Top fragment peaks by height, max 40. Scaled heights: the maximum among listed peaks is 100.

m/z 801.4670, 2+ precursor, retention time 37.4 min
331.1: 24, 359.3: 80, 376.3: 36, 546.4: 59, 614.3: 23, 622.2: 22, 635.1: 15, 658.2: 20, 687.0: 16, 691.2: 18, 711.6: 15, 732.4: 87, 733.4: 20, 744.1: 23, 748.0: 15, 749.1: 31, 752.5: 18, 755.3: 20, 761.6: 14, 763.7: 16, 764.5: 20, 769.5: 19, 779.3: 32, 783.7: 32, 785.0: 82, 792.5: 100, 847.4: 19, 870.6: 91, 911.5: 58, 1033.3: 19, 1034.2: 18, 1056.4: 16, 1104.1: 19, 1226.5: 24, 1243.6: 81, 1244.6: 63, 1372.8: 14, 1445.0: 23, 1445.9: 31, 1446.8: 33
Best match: [TMT6plex]-EPLGEDSVGLK[TMT6plex]
Assignment confidence: 0.99
Molecular formula: C65[13C]8H122N14[15N]2O23; Precursor mass error: +7.3 ppm; Protein match: Neurogenic locus notch homolog protein 1 (NOTCH1, P46531); Position in protein: 1785-1795; Organism: Homo sapiens; Neutral mass: 1600.919 Da
Annotation: 376.3 = y1, 546.4 = y3, 732.4 = y5, 847.4 = y6, 1033.3 = y8, 1243.6 = y10, 622.2 = y10^2+, 359.3 = b1, 755.3 = b5, 870.6 = b6, 1056.4 = b8, 1226.5 = b10, 331.1 = a1, 792.5 = prec-H2O^2+, 733.4 = y5 isotope, 1244.6 = y10 isotope

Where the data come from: The biological source of the sample is Homo sapiens. Recorded for this sample: material: cells (streptavidin-enriched proximity-labeled proteins); genotype: doxycycline-inducible AT1R-APEX overexpression; extract: biotin-streptavidin enrichment; method: TMT multiplexed labeling, Orbitrap. Digestion protease: trypsin. Fragmentation type: CID. Fragment m/z values are accurate only to about 0.5.